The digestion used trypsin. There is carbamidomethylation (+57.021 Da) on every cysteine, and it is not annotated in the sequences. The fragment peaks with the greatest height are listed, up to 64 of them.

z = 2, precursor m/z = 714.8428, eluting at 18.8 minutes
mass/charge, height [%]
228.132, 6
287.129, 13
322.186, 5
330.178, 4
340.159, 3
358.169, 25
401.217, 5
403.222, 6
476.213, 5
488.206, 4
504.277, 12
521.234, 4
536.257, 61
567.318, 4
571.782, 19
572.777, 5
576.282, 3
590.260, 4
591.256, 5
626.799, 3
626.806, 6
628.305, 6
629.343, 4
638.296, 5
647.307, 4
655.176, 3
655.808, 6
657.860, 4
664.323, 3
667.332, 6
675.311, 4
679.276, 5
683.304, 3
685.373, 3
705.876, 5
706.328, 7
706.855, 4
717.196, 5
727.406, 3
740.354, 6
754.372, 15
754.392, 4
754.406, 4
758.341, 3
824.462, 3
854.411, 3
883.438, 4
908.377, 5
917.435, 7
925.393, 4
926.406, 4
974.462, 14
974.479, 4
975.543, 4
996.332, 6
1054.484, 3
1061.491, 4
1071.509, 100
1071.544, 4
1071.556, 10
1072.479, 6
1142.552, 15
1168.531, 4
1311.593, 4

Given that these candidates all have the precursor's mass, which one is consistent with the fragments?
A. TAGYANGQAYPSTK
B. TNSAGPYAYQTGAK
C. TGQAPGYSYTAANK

C, peptide TGQAPGYSYTAANK. Match counts for b and y ions: 1 for A, 4 for B and 15 for C.

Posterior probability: 99%
Assigned peaks: 1071.51 -> y_10; 536.26 -> y_10++; 358.17 -> b_4; 571.78 -> y_11++; 1142.55 -> y_11; 754.37 -> y_7; 974.46 -> y_9; 504.28 -> y_5; 706.33 -> precursor-NH3++; 917.44 -> y_8; 667.33 -> y_6; 655.81 -> y_13-NH3++; 403.22 -> y_4; 908.38 -> b_9-NH3; 330.18 -> a_4; 1168.53 -> b_12; 675.31 -> b_7; 925.39 -> b_9; 1054.48 -> y_10-NH3; 664.32 -> y_13++; 626.80 -> y_12-H2O++; 340.16 -> b_4-H2O